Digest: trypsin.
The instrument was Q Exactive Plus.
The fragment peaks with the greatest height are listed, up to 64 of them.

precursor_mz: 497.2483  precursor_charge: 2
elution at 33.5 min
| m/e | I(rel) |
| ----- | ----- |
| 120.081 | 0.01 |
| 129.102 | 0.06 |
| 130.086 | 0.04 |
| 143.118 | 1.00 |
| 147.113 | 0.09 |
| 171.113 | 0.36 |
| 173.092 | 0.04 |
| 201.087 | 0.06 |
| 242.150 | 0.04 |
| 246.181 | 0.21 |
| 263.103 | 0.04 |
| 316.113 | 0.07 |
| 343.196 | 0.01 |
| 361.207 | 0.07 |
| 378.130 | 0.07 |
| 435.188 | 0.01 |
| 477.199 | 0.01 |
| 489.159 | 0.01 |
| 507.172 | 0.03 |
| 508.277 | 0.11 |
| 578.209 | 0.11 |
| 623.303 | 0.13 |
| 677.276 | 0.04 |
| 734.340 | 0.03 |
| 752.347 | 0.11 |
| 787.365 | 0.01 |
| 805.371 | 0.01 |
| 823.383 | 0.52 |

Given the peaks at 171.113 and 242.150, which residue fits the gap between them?
The separation is 71.037, consistent with alanine (A) at residue mass 71.037.

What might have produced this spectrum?
AVAEDFDVK
Certainty: 0.99

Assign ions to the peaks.
120.081 = imm(F); 129.102 = y1-H2O; 130.086 = y1-NH3; 143.118 = a2; 147.113 = y1; 171.113 = b2; 173.092 = internal AE-CO; 201.087 = internal AE; 242.150 = b3; 246.181 = y2; 263.103 = internal DF; 316.113 = internal AED; 343.196 = y3-H2O; 361.207 = y3; 378.130 = internal DFD; 477.199 = internal DFDV; 507.172 = internal EDFD; 508.277 = y4; 623.303 = y5; 734.340 = y6-H2O; 752.347 = y6; 805.371 = y7-H2O; 823.383 = y7